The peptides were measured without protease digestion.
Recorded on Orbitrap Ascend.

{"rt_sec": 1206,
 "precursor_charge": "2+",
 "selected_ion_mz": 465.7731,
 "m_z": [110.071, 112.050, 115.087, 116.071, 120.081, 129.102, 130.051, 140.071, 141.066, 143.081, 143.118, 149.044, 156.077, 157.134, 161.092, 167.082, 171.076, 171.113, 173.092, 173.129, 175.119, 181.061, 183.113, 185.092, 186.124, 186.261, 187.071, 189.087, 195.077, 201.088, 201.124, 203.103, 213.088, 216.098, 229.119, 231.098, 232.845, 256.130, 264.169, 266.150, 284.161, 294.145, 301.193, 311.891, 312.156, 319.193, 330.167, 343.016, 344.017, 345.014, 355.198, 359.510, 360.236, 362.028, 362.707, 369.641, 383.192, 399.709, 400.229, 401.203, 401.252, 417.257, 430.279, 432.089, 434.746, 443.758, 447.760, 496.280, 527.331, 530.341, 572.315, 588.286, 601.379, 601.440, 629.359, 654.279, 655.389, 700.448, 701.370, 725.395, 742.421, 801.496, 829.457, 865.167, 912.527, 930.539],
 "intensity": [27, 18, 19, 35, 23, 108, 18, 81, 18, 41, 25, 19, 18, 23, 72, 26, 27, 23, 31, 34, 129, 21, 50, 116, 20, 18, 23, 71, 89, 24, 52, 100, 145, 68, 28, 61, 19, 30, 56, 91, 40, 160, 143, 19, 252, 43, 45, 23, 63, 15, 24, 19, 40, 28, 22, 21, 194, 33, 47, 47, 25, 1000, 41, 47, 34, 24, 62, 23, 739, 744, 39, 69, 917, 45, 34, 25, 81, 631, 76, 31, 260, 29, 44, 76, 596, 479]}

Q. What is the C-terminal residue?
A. Arginine [R].

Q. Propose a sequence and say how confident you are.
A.
1) ETVAIGGKR | high

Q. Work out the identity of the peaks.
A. y4 = 417.257, y6 = 601.379, y5 = 530.341, y7 = 700.448, precursor = 930.539, b3-H2O = 312.156, b4-H2O = 383.192, b2-H2O = 213.088, y6++ = 301.193, y1 = 175.119, a2 = 203.103, b2 = 231.098, internal TV = 201.124, internal TV-H2O = 183.113, y4-NH3 = 400.229, b4 = 401.203, b3 = 330.167, y3 = 360.236, internal TV-CO = 173.129, y8 = 801.496, internal VA-CO = 143.118, y8++ = 401.252, b5-H2O = 496.280, internal VA = 171.113, internal GK = 186.124

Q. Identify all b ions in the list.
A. b2, b3 and b4.

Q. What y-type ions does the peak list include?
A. y1, y3, y4, y5, y6, y7 and y8.

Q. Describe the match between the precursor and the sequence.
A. Computed m/z 465.7720, giving +2.4 ppm error.

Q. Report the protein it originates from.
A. TATA box-binding protein-associated factor RNA polymerase I subunit A (TAF1A, Q15573), residues 38 to 46.